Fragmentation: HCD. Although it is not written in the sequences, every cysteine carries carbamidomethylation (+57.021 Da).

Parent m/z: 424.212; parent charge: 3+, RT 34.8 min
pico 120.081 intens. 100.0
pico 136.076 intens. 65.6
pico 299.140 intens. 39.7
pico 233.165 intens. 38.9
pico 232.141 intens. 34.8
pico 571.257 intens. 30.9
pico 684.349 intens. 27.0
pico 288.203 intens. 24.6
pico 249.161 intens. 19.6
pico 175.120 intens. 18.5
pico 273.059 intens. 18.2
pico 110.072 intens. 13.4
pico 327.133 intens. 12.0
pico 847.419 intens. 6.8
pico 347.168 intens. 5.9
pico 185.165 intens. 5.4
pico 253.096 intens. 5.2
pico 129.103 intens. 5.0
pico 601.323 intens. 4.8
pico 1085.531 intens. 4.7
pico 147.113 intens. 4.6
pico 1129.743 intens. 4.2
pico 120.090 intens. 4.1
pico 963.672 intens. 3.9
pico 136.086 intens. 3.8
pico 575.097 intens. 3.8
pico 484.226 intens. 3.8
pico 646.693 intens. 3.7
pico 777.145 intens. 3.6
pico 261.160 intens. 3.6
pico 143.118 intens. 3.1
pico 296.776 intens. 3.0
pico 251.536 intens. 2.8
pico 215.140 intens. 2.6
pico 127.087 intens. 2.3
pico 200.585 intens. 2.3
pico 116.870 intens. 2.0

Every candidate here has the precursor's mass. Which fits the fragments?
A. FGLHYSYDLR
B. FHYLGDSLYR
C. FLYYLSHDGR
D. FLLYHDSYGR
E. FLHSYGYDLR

(C)

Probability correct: 0.99
Fragment assignments:
immonium H: 110.072
immonium F: 120.081
immonium Y: 136.076
y1: 175.120
y2: 232.141
a2: 233.165
int HD: 253.096
b2: 261.160
int YY-CO: 299.140
int YY: 327.133
y3: 347.168
y4: 484.226
y5: 571.257
y6: 684.349
y7: 847.419